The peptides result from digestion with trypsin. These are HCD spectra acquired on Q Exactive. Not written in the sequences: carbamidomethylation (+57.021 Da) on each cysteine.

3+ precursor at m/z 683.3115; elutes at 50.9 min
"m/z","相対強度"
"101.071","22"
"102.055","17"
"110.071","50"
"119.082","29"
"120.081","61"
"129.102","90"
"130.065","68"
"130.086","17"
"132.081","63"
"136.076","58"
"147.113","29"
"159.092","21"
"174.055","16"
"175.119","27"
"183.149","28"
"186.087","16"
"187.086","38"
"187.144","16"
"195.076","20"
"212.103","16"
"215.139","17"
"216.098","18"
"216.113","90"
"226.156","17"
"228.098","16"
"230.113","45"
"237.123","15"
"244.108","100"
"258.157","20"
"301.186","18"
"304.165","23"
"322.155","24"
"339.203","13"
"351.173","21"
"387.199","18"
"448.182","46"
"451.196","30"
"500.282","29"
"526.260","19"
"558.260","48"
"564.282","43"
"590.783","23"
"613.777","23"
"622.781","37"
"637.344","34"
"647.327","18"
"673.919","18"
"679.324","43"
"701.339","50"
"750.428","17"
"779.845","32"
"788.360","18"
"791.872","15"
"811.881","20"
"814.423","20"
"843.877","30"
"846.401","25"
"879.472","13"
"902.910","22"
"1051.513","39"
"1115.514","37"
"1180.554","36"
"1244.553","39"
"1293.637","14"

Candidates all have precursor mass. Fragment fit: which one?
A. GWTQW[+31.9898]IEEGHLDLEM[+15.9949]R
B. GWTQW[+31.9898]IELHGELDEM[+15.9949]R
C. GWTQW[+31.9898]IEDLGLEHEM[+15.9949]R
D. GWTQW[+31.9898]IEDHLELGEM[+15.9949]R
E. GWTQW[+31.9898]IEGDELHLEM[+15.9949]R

GWTQW[+31.9898]IEGDELHLEM[+15.9949]R, choice E.

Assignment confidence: 0.90
Peak identities: 101.071 = imm. Q, 102.055 = imm. E, 110.071 = imm. H, 159.092 = imm. W, 175.119 = y1, 212.103 = internal-TQ-H2O, 216.113 = a2, 230.113 = internal-TQ, 244.108 = b2, 258.157 = y2-CH4SO, 322.155 = y2, 351.173 = y5^2, 387.199 = y3-CH4SO, 448.182 = internal-TQW[+31.9898], 451.196 = y3, 500.282 = y4-CH4SO, 526.260 = y9-CH4SO^2, 558.260 = y9^2, 564.282 = y4, 590.783 = y10-CH4SO^2, 613.777 = y10-H2O^2, 622.781 = y10^2, 637.344 = y5-CH4SO, 647.327 = y11-CH4SO^2, 679.324 = y11^2, 701.339 = y5, 750.428 = y6-CH4SO, 779.845 = y12-NH3^2, 788.360 = y12^2, 814.423 = y6, 843.877 = y13-NH3^2, 879.472 = y7-CH4SO, 902.910 = y14^2, 1051.513 = y9-CH4SO, 1115.514 = y9, 1180.554 = y10-CH4SO, 1244.553 = y10, 1293.637 = y11-CH4SO